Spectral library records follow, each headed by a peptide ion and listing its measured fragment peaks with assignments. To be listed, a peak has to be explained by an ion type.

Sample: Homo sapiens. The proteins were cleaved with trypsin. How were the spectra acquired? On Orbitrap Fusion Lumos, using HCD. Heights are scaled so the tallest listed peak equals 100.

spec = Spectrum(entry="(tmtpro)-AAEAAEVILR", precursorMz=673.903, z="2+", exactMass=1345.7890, peaks=[
    (157.109,3,"y1-H2O"),
    (158.092,8,"y1-NH3"),
    (175.119,77,"y1"),
    (271.177,17,"y2-NH3"),
    (272.124,4,"int(AEA)"),
    (288.203,8,"y2"),
    (305.215,17,"tag ion"),
    (348.257,10,"a1"),
    (371.193,3,"int(AAEV)"),
    (376.252,34,"b1"),
    (384.261,8,"y3-NH3"),
    (401.288,7,"y3"),
    (447.290,11,"b2"),
    (500.356,55,"y4"),
    (548.338,5,"a3"),
    (576.333,20,"b3"),
    (629.399,3,"y5"),
    (647.370,28,"b4"),
    (664.897,8,"p-H2O²⁺"),
    (700.436,7,"y6"),
    (718.407,31,"b5"),
    (771.473,50,"y7"),
    (819.456,6,"a6"),
    (847.450,100,"b6"),
    (900.516,21,"y8"),
    (918.524,4,"a7"),
    (946.519,70,"b7"),
    (971.553,51,"y9"),
    (1059.602,32,"b8")
])
How sure: almost certain, 99%